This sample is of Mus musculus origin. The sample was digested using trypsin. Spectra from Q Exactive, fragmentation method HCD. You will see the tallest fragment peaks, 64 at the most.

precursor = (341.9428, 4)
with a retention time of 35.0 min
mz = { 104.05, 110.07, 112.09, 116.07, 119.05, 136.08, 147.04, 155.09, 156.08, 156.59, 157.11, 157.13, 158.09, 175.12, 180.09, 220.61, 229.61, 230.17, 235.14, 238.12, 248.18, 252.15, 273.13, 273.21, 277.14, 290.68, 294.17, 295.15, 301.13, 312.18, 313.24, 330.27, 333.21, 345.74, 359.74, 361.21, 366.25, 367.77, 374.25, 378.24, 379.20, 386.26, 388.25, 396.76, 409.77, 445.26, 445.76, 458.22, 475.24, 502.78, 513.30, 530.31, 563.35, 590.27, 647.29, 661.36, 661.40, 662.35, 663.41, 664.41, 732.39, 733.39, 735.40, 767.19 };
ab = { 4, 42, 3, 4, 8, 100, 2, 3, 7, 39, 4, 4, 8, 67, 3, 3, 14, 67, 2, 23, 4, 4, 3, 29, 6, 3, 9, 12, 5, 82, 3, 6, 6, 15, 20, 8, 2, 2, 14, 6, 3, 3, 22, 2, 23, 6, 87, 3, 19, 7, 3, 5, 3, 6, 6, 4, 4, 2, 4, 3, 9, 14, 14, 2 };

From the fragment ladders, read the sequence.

Charge 4+ and m/z 341.9428 put the neutral mass of the precursor at 1363.742 Da.

From a start of water plus a proton (19.018), the y ions read from the C-terminal end:
y1 175.12: +156.10 = R
y2 312.18: +137.06 = H
y3 475.24: +163.06 = Y
y4 590.27: +115.03 = D
y5 647.29: +57.02 = G
Delta (MH+ - last y): 717.46 = a gap, perhaps K(+229.16) + M, after taking off the terminal +229.16

These steps get as far as [gap 717.46]GDYHR, leaving the gaps open.

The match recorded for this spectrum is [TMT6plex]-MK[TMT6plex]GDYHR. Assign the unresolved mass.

717.46 Da is [TMT6plex]-MK[TMT6plex], whose residues add up to 717.461.
Peptide mass: 1363.744 Da (calculated).

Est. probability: 99%
Fragment matches:
| m/z | ion |
|---|---|
| 136.08 | Y immonium |
| 445.76 | b4 2+ |
| 312.18 | y2 |
| 230.17 | cleaved tag |
| 175.12 | y1 |
| 110.07 | H immonium |
| 156.59 | y2 2+ |
| 238.12 | y3 2+ |
| 388.25 | b3 2+ |
| 359.74 | b2 2+ |
| 475.24 | y3 |
| 229.61 | y3-NH3 2+ |
| 295.15 | y2-NH3 |
| 294.17 | y2-H2O |
| 361.21 | b1 |
| 158.09 | y1-NH3 |
| 502.78 | y6 2+ |
| 590.27 | y4 |
| 647.29 | y5 |
| 333.21 | a1 |
| 301.13 | internal-YH |
| 530.31 | internal-K[TMT6plex]GD |
| 104.05 | M immonium |
| 157.11 | y1-H2O |
| 273.13 | internal-YH-CO |
| 112.09 | R-NH3 immonium |
| 458.22 | y3-NH3 |